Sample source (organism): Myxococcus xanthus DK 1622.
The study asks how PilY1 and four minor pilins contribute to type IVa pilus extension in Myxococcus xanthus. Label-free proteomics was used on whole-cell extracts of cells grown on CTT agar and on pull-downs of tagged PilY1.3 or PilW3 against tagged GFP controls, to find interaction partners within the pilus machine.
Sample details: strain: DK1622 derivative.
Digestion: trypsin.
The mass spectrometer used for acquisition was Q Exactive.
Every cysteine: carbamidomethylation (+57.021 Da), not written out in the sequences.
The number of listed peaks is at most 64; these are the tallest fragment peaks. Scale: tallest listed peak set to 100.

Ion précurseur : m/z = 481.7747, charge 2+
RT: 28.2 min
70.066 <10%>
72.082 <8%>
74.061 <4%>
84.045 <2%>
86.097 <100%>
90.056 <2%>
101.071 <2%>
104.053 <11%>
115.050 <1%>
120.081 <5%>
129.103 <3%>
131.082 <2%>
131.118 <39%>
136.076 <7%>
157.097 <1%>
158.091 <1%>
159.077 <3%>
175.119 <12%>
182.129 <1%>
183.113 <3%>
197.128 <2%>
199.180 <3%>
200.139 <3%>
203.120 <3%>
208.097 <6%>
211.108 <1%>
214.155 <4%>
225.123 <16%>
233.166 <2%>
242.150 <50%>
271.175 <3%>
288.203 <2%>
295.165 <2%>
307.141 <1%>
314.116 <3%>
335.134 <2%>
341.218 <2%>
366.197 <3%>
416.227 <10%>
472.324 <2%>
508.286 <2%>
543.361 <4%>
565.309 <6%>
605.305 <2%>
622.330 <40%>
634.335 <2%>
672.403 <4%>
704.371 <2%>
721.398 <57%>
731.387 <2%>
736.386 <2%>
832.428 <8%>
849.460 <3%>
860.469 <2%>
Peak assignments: 72.082 (Imm-V), 84.045 (Imm-Q-NH3), 86.097 (Imm-L/I), 101.071 (Imm-Q), 115.050 (int. GG), 129.103 (int. VG-CO), 136.076 (Imm-Y), 157.097 (int. VG), 158.091 (y1-NH3), 175.119 (y1), 214.155 (a2), 225.123 (b2-NH3), 242.150 (b2), 271.175 (y2-NH3), 288.203 (y2), 335.134 (int. GGGY), 341.218 (b3), 508.286 (y4), 565.309 (y5), 605.305 (y6-NH3), 622.330 (y6), 704.371 (y7-NH3), 721.398 (y7), 832.428 (y8-NH3), 849.460 (y8)
Match: LQVGGGYLR (prob. 0.99)
Elemental formula: C43H71N13O12
Backbone bonds with an ion: 7 of 8
From protein: Outer membrane protein beta-barrel domain-containing protein (MXAN_0924, Q1DDT8)
Location: 43-51
Organism: Myxococcus xanthus
Measured neutral mass: 961.535 Da
Apparently also in the isolation window: TGMEAAIIR (2+, m/z 481.26): 159.077 (b2), 472.324 (y4), 543.361 (y5), 672.403 (y6), 860.469 (y8)